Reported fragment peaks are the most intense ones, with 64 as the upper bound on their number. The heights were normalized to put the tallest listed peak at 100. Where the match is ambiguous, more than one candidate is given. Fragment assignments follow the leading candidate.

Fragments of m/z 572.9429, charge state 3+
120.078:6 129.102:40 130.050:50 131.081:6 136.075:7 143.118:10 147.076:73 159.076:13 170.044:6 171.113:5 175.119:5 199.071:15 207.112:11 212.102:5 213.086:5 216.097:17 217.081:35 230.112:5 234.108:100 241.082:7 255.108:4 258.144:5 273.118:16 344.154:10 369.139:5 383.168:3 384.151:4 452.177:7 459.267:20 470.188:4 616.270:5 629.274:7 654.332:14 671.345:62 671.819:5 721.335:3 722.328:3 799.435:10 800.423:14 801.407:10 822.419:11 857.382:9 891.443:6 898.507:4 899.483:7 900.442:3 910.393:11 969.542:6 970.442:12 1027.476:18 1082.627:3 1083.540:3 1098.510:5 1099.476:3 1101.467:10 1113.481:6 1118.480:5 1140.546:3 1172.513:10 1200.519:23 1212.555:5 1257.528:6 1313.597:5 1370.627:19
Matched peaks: 147.076 [y1]; 234.108 [y2]; 159.076 [b2]; 273.118 [b3]; 344.154 [b4]; 654.332 [b7]; 822.419 [b9]; 1101.467 [b11]; 1200.519 [b12]; 1313.597 [b13]; 1370.627 [b14]; 130.050 [y1-NH3]; 216.097 [y2-H2O]; 217.081 [y2-NH3]; 255.108 [b3-H2O]; 383.168 [b5-H2O]; 384.151 [b5-NH3]; 131.081 [a2]; 143.118 [internal IG-CO]; 171.113 [internal IG]; 258.144 [internal GIS]
Assignment: TGNAGPRPAC(cys)GVIGISQ (85%)
Mods: cysteinylation on C10
Chemical formula: C69H117N23O24S2
Bonds covered: 11 of 16
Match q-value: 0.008
Order not fixed by the main ion series: T1-G2, G5-R7, P8-A9, C10-G11

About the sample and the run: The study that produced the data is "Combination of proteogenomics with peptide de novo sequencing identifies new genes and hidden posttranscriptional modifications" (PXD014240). Taxonomy: Sordaria macrospora. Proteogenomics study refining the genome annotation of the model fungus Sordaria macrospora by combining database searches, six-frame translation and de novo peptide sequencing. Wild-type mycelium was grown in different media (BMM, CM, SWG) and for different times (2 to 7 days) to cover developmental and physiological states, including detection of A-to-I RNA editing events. Protease for the digest: trypsin.